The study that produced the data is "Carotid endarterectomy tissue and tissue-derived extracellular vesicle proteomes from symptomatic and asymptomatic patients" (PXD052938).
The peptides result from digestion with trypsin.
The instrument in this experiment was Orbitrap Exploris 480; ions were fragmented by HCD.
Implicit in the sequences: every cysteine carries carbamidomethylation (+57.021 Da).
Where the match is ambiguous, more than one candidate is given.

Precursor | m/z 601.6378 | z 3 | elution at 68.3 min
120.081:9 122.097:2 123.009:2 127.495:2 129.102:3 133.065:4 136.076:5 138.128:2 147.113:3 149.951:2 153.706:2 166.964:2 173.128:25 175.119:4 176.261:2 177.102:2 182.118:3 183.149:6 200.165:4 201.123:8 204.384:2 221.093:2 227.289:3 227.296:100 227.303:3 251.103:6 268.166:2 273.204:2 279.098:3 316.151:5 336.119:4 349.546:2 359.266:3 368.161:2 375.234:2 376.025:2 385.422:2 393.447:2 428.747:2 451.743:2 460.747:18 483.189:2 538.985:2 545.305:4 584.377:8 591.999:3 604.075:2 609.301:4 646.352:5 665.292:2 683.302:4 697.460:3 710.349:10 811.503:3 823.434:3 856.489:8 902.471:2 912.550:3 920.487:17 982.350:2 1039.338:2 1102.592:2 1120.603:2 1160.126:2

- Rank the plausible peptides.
  SLDYGFVTPLTSM(+15.99)SIR (99%)

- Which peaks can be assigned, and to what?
  120.081 (imm. F) | 136.076 (imm. Y) | 173.128 (a2) | 175.119 (y1) | 201.123 (b2) | 316.151 (b3) | 336.119 (internal DYG) | 368.161 (internal YGF) | 375.234 (y3) | 428.747 (y8-CH4SO(2+)) | 451.743 (y8-H2O(2+)) | 460.747 (y8(2+)) | 483.189 (internal DYGF) | 545.305 (y5-CH4SO) | 609.301 (y5) | 646.352 (y6-CH4SO) | 665.292 (b6-H2O) | 683.302 (b6) | 710.349 (y6) | 823.434 (y7) | 856.489 (y8-CH4SO) | 902.471 (y8-H2O) | 920.487 (y8) | 1102.592 (y10-H2O) | 1120.603 (y10)

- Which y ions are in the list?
  y1, y3, y5, y6, y7, y8 and y10.

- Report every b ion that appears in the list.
  b2, b3 and b6.